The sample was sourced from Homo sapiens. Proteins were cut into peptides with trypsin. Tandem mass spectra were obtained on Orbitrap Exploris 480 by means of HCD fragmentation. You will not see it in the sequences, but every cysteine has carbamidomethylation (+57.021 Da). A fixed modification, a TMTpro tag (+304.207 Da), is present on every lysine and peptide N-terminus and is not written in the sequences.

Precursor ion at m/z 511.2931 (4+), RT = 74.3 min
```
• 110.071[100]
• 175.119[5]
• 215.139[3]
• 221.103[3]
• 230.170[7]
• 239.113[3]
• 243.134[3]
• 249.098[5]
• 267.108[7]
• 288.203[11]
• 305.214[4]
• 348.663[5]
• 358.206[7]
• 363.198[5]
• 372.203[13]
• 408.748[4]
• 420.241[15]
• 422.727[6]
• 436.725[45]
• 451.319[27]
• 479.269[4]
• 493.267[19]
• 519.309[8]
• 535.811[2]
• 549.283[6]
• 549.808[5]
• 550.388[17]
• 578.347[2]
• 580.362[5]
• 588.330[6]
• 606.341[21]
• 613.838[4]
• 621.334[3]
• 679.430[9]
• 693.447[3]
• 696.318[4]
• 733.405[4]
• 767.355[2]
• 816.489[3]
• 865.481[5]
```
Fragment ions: y_1 (451.32) | y_2 (550.39) | y_3 (679.43) | y_4 (816.49) | y_4 2+ (408.75) | b_1 (420.24) | b_2 (519.31) | b_3 (606.34) | b_4 2+ (372.20) | b_5 2+ (436.73) | b_6 2+ (493.27) | b_7 2+ (549.81) | b_8 2+ (613.84) | b_3-H2O (588.33) | b_4-H2O 2+ (363.20) | a_3 (578.35) | int EI-CO (215.14) | int HE-CO (239.11) | int EI (243.13) | int HE-H2O (249.10) | int HE (267.11) | H immonium (110.07) | tag ion (305.21)
Peptide matches:
- DVSHEIIQHEVK | confident, 99%
Chemical formula: C78[13C]14H150N20[15N]4O27
Calculated monoisotopic mass: 2041.1453 Da
Precursor error: -1.0 ppm
Explained intensity: 80%
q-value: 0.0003
From protein: E3 ubiquitin-protein ligase RBBP6 (RBBP6, Q7Z6E9)
Residues: 1379-1390
Measured neutral mass: 2041.143 Da
Residues the ladder does not order: none